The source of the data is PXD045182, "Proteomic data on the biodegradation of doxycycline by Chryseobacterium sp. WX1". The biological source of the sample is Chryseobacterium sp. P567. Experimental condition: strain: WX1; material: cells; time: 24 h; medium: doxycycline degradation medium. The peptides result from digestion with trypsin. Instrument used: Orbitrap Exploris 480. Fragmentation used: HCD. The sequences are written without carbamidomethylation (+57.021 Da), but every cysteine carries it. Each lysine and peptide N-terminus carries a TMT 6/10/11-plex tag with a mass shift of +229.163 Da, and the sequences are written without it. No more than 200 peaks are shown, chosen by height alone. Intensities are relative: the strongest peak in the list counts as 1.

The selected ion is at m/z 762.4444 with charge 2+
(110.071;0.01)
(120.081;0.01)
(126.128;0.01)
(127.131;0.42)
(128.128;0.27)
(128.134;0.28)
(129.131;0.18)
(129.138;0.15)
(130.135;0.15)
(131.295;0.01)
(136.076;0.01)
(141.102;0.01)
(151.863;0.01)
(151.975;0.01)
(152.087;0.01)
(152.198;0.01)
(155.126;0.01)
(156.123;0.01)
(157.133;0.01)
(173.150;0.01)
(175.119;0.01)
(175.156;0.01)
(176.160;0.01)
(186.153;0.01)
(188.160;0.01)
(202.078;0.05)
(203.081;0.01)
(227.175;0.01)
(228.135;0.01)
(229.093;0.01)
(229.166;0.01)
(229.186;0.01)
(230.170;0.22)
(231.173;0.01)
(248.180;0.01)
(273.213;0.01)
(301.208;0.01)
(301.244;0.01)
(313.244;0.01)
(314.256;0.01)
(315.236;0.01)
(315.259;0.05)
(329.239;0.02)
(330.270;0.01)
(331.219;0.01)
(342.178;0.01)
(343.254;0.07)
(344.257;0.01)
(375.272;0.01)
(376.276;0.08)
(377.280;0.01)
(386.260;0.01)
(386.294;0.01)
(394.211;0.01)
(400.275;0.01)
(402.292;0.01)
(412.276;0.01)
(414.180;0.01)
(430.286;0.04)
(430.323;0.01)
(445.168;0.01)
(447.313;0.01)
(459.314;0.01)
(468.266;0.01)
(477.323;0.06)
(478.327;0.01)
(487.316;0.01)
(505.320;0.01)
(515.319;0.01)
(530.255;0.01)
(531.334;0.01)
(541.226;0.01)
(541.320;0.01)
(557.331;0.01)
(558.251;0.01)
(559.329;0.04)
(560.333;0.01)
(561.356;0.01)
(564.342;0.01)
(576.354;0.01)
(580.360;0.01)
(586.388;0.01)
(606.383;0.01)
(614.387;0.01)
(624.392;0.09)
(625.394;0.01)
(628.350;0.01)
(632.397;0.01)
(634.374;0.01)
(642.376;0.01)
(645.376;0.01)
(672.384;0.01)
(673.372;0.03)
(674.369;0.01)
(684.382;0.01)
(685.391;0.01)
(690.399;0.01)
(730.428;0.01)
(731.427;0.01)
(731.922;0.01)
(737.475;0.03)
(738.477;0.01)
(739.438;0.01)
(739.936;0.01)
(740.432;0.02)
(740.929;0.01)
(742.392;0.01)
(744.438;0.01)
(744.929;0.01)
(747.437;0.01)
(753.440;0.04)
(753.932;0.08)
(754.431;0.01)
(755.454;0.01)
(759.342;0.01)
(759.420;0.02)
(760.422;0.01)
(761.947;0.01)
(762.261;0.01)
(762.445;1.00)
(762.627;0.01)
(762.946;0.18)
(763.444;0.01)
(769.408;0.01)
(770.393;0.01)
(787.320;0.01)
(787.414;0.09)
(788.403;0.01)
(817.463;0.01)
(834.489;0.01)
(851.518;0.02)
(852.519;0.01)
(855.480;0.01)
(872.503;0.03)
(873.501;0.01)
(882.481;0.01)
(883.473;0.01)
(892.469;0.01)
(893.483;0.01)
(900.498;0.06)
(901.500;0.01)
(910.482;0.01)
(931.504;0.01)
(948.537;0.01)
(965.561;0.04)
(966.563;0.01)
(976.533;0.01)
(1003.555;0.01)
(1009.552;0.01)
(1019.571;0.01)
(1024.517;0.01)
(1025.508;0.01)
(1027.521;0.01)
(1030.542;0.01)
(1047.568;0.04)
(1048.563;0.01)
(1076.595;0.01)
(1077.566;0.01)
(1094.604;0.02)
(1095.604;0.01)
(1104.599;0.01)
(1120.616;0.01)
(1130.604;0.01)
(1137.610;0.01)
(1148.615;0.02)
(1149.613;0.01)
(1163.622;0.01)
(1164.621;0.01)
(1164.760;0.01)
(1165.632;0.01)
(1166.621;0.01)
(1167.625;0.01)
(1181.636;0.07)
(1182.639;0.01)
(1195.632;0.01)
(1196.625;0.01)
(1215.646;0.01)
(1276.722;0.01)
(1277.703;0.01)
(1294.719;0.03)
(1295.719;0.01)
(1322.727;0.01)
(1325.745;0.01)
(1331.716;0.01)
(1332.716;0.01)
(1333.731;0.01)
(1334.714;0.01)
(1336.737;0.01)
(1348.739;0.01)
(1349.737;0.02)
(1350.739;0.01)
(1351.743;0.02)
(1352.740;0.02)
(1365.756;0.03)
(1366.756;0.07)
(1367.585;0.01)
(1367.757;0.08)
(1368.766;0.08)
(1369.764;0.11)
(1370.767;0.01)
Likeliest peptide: LSENNIFTK
Reliability: 0.99
Chemical formula: C63[13C]8H116N14[15N]2O20 | Mass error: -1.2 ppm | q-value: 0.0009 | From protein: Alpha-2-macroglobulin domain-containing protein (EU348_02905, A0A411DIF3) | Measured neutral mass: 1522.874 Da
Ions assigned: y1 (376.28), y2 (477.32), y3 (624.39), y4 (737.48), y5 (851.52), y6 (965.56), y7 (1094.60), y8 (1181.64), b1 (343.25), b2 (430.29), b3 (559.33), b4 (673.37), b5 (787.41), b6 (900.50), b7 (1047.57), b8 (1148.62), y2-H2O (459.31), y3-H2O (606.38), y5-NH3 (834.49), y6-NH3 (948.54), y7-H2O (1076.60), y8-H2O (1163.62), b2-H2O (412.28), b3-H2O (541.32), b5-H2O (769.41), b5-NH3 (770.39), b6-H2O (882.48), b6-NH3 (883.47), b7-NH3 (1030.54), b8-H2O (1130.60), a1 (315.26), a2 (402.29), a3 (531.33), a4 (645.38), a5 (759.42), a6 (872.50), a7 (1019.57), a8 (1120.62), parent-H2O(2+) (753.44), parent-NH3(2+) (753.93), parent(2+) (762.45), internal NI (228.14), internal NN (229.09), internal NNI (342.18), internal SENN (445.17), immonium F (120.08), intact tag (230.17), tag reporter (126.13), tag reporter (127.13), tag reporter (128.13), tag reporter (128.13), tag reporter (129.13), tag reporter (129.14), tag reporter (130.14), intact tag M+1 (231.17), b1 M+1 (344.26), y1 M+1 (377.28), y2 M+1 (478.33), b3 M+1 (560.33), y3 M+1 (625.39), y4 M+1 (738.48), parent-NH3(2+) M+1 (754.43), a5 M+1 (760.42), parent(2+) M+1 (762.95), parent(2+) M+2 (763.44), y5 M+1 (852.52), a6 M+1 (873.50), b6 M+1 (901.50), y6 M+1 (966.56), b7 M+1 (1048.56), y7 M+1 (1095.60), b8 M+1 (1149.61), y8 M+1 (1182.64)